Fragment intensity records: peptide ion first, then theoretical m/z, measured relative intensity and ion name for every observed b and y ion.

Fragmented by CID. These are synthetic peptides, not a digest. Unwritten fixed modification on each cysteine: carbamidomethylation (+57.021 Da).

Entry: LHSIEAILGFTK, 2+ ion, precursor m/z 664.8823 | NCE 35
248.160[25] (y2)
251.150[415] (b2)
326.177[1] (b6^2)
338.182[86] (b3)
375.231[3] (y7^2)
382.719[1] (b7^2)
395.229[33] (y3)
439.261[3] (b8^2)
439.753[2] (y8^2)
451.266[21] (b4)
452.250[117] (y4)
496.295[8] (y9^2)
565.334[91] (y5)
591.830[9] (b11^2)
651.346[49] (b6)
678.419[55] (y6)
749.456[120] (y7)
764.430[71] (b7)
877.514[82] (b8)
878.498[233] (y8)
934.536[40] (b9)
991.582[261] (y9)
1078.614[999] (y10)
1081.604[57] (b10)
1182.652[21] (b11)
1215.673[3] (y11)

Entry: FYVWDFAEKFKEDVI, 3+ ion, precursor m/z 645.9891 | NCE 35
231.170[1] (y2)
302.171[1] (y5^2)
311.139[102] (b2)
346.197[1] (y3)
375.705[1] (y6^2)
410.207[24] (b3)
439.753[2] (y7^2)
475.240[2] (y4)
504.274[2] (y8^2)
539.793[4] (y9^2)
596.287[13] (b4)
603.335[8] (y5)
613.327[29] (y10^2)
667.316[1] (b10^2)
670.840[32] (y11^2)
711.314[9] (b5)
731.364[3] (b11^2)
750.403[7] (y6)
763.880[340] (y12^2)
795.885[2] (b12^2)
813.414[999] (y13^2)
853.398[9] (b13^2)
858.382[4] (b6)
878.498[4] (y7)
894.946[86] (y14^2)
902.933[160] (b14^2)
929.419[3] (b7)
1007.541[1] (y8)
1058.462[3] (b8)
1078.578[1] (y9)
1186.557[1] (b9)
1225.646[1] (y10)
1333.625[1] (b10)
1340.673[1] (y11)

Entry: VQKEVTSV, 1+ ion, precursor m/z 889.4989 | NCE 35
306.166[7] (y3)
356.229[72] (b3)
405.234[9] (y4)
485.272[550] (b4)
534.277[21] (y5)
584.340[968] (b5)
662.372[617] (y6)
685.388[874] (b6)
772.420[999] (b7)
790.430[147] (y7)

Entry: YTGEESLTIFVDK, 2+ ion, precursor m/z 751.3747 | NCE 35
262.140[135] (y2)
265.118[149] (b2)
322.140[16] (b3)
361.208[126] (y3)
418.250[15] (y7^2)
451.182[127] (b4)
508.277[770] (y4)
526.287[18] (y9^2)
580.225[120] (b5)
619.319[31] (y11^2)
621.361[270] (y5)
667.257[57] (b6)
669.843[161] (y12^2)
722.408[690] (y6)
780.341[83] (b7)
835.492[288] (y7)
881.389[72] (b8)
922.524[589] (y8)
994.473[150] (b9)
1051.567[569] (y9)
1141.541[58] (b10)
1180.610[85] (y10)
1237.631[999] (y11)
1240.610[74] (b11)
1338.679[38] (y12)
1355.637[61] (b12)

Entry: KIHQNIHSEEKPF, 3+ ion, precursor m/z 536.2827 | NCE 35
166.086[6] (y1)
190.126[3] (b3^2)
196.121[1] (y3^2)
242.186[50] (b2)
254.156[2] (b4^2)
263.139[407] (y2)
311.177[10] (b5^2)
325.163[1] (y5^2)
367.719[61] (b6^2)
368.679[14] (y6^2)
379.245[65] (b3)
391.234[34] (y3)
436.248[350] (b7^2)
437.209[259] (y7^2)
479.764[78] (b8^2)
493.751[380] (y8^2)
507.304[12] (b4)
520.277[74] (y4)
544.286[37] (b9^2)
550.772[24] (y9^2)
608.807[224] (b10^2)
614.801[139] (y10^2)
621.347[27] (b5)
649.319[52] (y5)
672.855[249] (b11^2)
683.331[999] (y11^2)
734.431[100] (b6)
736.351[386] (y6)
739.873[540] (y12^2)
871.490[28] (b7)
873.410[87] (y7)
958.522[10] (b8)
986.494[6] (y8)
1087.564[23] (b9)
1100.537[17] (y9)
1216.607[45] (b10)
1228.596[6] (y10)
1344.702[1] (b11)

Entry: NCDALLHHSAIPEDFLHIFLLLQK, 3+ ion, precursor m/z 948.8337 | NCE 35
275.081[18] (b2)
275.171[18] (y2)
307.715[3] (y5^2)
381.250[10] (y6^2)
388.255[75] (y3)
390.108[36] (b3)
461.145[40] (b4)
481.219[31] (b8^2)
501.340[59] (y4)
506.321[94] (y8^2)
524.735[22] (b9^2)
560.254[117] (b10^2)
562.863[15] (y9^2)
574.229[63] (b5)
614.424[57] (y5)
616.796[180] (b11^2)
636.397[65] (y10^2)
665.322[20] (b12^2)
687.313[34] (b6)
693.911[81] (y11^2)
729.843[30] (b13^2)
758.432[16] (y12^2)
761.492[226] (y6)
787.357[122] (b14^2)
806.958[999] (y13^2)
824.372[126] (b7)
860.891[142] (b15^2)
863.501[127] (y14^2)
874.576[259] (y7)
899.019[84] (y15^2)
917.433[207] (b16^2)
961.431[62] (b8)
985.963[108] (b17^2)
1011.065[107] (y17^2)
1011.635[391] (y8)
1042.505[227] (b18^2)
1048.463[36] (b9)
1079.594[326] (y18^2)
1116.039[152] (b19^2)
1119.500[92] (b10)
1124.719[100] (y9)
1136.136[103] (y19^2)
1172.581[212] (b20^2)
1192.678[89] (y20^2)
1229.123[285] (b21^2)
1232.584[588] (b11)
1271.787[104] (y10)
1285.665[394] (b22^2)
1285.710[394] (y22^2)
1329.637[6] (b12)
1349.694[186] (b23^2)
1365.725[14] (y23^2)
1386.814[43] (y11)
1458.679[47] (b13)
1515.857[24] (y12)
1573.706[43] (b14)
1612.910[248] (y13)
1720.775[12] (b15)
1725.994[13] (y14)
1797.031[7] (y15)
1833.859[27] (b16)
1884.063[11] (y16)

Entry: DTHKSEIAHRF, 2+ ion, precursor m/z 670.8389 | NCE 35
322.187[91] (y2)
354.141[100] (b3)
406.201[2] (b7^2)
430.225[4] (y7^2)
441.719[2] (b8^2)
459.246[227] (y3)
482.236[196] (b4)
494.272[67] (y8^2)
510.249[139] (b9^2)
530.283[263] (y4)
562.802[500] (y9^2)
569.268[49] (b5)
588.299[399] (b10^2)
613.325[999] (y10^2)
643.367[180] (y5)
698.310[81] (b6)
772.410[174] (y6)
811.394[104] (b7)
859.442[970] (y7)
882.432[91] (b8)
987.537[350] (y8)
1019.490[85] (b9)
1124.596[7] (y9)

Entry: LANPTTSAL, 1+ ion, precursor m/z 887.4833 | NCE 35
299.171[17] (b3)
391.219[25] (y4)
396.224[73] (b4)
492.266[14] (y5)
497.272[70] (b5)
589.319[951] (y6)
598.320[256] (b6)
685.352[502] (b7)
703.362[391] (y7)
756.389[999] (b8)
774.399[78] (y8)

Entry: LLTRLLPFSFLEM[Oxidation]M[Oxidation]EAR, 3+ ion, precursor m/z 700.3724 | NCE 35
227.175[17] (b2)
246.156[124] (y2)
299.208[9] (b5^2)
328.223[6] (b3)
335.138[32] (y5^2)
375.199[107] (y3)
399.660[101] (y6^2)
404.276[44] (b7^2)
456.202[201] (y7^2)
477.810[51] (b8^2)
484.324[51] (b4)
521.326[126] (b9^2)
522.234[224] (y4)
529.736[391] (y8^2)
573.252[188] (y9^2)
594.861[725] (b10^2)
597.408[75] (b5)
646.786[44] (y10^2)
651.403[558] (b11^2)
669.269[558] (y5)
695.312[21] (y11^2)
710.492[624] (b6)
715.924[106] (b12^2)
751.855[57] (y12^2)
789.442[98] (b13^2)
798.312[999] (y6)
807.545[65] (b7)
808.397[28] (y13^2)
862.959[128] (b14^2)
886.447[52] (y14^2)
911.396[339] (y7)
927.481[276] (b15^2)
936.971[102] (y15^2)
954.614[190] (b8)
962.999[500] (b16^2)
993.513[11] (y16^2)
1041.646[132] (b9)
1058.464[140] (y8)
1145.497[129] (y9)
1188.714[230] (b10)
1292.565[9] (y10)
1301.798[73] (b11)
1389.618[20] (y11)
1430.841[14] (b12)

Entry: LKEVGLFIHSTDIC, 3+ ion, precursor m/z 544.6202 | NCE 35
179.048[167] (y1)
186.118[1] (b3^2)
242.186[4] (b2)
264.163[1] (b5^2)
292.133[36] (y2)
320.705[3] (b6^2)
366.653[1] (y6^2)
371.229[2] (b3)
394.239[6] (b7^2)
407.159[9] (y3)
423.195[2] (y7^2)
450.781[6] (b8^2)
470.297[18] (b4)
496.729[8] (y8^2)
508.207[21] (y4)
519.311[31] (b9^2)
527.319[38] (b5)
553.271[1] (y9^2)
562.827[3] (b10^2)
581.782[2] (y10^2)
595.239[8] (y5)
613.351[31] (b11^2)
631.316[1] (y11^2)
640.403[11] (b6)
670.864[215] (b12^2)
695.837[66] (y12^2)
727.406[999] (b13^2)
732.298[3] (y6)
759.885[1] (y13^2)
787.471[5] (b7)
845.382[6] (y7)
900.555[2] (b8)
992.451[2] (y8)
1037.614[1] (b9)
1124.646[1] (b10)
1340.721[1] (b12)

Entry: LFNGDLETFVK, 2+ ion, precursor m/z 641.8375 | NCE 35
246.181[25] (y2)
261.160[212] (b2)
312.174[1] (y5^2)
368.716[1] (y6^2)
375.203[58] (b3)
393.250[50] (y3)
426.229[1] (y7^2)
432.224[20] (b4)
454.740[1] (y8^2)
494.297[144] (y4)
511.761[123] (y9^2)
547.251[65] (b5)
585.295[137] (y10^2)
623.340[148] (y5)
660.335[26] (b6)
736.424[143] (y6)
789.378[44] (b7)
851.451[95] (y7)
890.425[24] (b8)
908.472[315] (y8)
1022.515[999] (y9)
1037.494[21] (b9)
1136.562[62] (b10)
1169.584[42] (y10)

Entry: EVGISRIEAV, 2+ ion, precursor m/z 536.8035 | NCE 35
189.123[265] (y2)
229.118[107] (b2)
286.140[34] (b3)
294.179[1] (y5^2)
318.166[72] (y3)
321.682[1] (b6^2)
378.224[5] (b7^2)
394.237[18] (y7^2)
399.224[115] (b4)
422.748[104] (y8^2)
431.250[56] (y4)
442.745[35] (b8^2)
472.282[25] (y9^2)
478.264[446] (b9^2)
486.256[100] (b5)
587.351[102] (y5)
642.357[45] (b6)
674.383[999] (y6)
755.441[103] (b7)
787.467[30] (y7)
844.489[456] (y8)
884.484[253] (b8)
943.557[1] (y9)
955.521[80] (b9)

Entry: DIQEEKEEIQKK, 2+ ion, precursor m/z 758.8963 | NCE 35
229.118[39] (b2)
275.208[95] (y2)
357.177[141] (b3)
372.182[20] (b6^2)
403.266[95] (y3)
486.219[156] (b4)
501.225[25] (b8^2)
516.290[270] (y8^2)
516.350[270] (y4)
557.767[10] (b9^2)
615.262[165] (b5)
621.796[178] (b10^2)
644.841[176] (y10^2)
645.393[305] (y5)
701.383[999] (y11^2)
743.357[28] (b6)
774.436[324] (y6)
872.400[151] (b7)
902.531[450] (y7)
1001.442[252] (b8)
1031.573[345] (y8)
1114.526[339] (b9)
1160.616[313] (y9)
1242.585[367] (b10)
1288.674[85] (y10)
1370.680[444] (b11)

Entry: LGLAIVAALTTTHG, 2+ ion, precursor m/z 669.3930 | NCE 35
213.098[70] (y2)
284.197[44] (b3)
314.146[83] (y3)
355.234[256] (b4)
386.203[2] (y8^2)
415.194[447] (y4)
468.318[347] (b5)
492.280[13] (y10^2)
516.241[732] (y5)
567.386[487] (b6)
584.340[63] (y12^2)
612.851[98] (y13^2)
629.325[507] (y6)
631.877[693] (b13^2)
638.424[639] (b7)
700.362[627] (y7)
709.461[429] (b8)
771.400[820] (y8)
822.545[628] (b9)
870.468[999] (y9)
923.592[411] (b10)
983.552[294] (y10)
1024.640[23] (b11)
1054.589[111] (y11)
1125.688[25] (b12)
1167.673[11] (y12)
1224.695[10] (y13)